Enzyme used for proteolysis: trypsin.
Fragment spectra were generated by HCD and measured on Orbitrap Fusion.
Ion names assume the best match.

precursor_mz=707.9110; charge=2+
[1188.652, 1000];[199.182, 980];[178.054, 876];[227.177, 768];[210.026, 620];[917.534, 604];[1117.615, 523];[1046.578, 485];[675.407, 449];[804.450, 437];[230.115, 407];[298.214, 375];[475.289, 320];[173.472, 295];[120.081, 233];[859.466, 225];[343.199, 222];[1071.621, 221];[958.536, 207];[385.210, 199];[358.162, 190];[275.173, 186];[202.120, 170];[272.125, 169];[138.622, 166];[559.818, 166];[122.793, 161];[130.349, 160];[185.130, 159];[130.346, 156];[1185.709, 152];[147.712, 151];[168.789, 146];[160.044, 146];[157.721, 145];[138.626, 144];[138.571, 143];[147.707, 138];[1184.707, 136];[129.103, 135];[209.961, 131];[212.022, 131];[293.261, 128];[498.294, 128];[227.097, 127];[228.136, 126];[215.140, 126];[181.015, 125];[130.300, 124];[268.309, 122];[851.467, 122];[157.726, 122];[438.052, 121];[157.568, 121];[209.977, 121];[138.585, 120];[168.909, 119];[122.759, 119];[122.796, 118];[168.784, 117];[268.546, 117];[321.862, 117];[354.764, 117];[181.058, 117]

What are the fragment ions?
y12 at 1188.652, a2 at 199.182, b2 at 227.177, y9 at 917.534, y11 at 1117.615, y10 at 1046.578, y7 at 675.407, y8 at 804.450, b3 at 298.214, y5 at 475.289, int LAAE at 385.210, y3 at 275.173, int AAE at 272.125, int LA at 185.130, y1-H2O at 129.103, b5 at 498.294, int VGA at 228.136, int IT at 215.140

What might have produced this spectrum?
- ILAAELESITVGAK, 0.99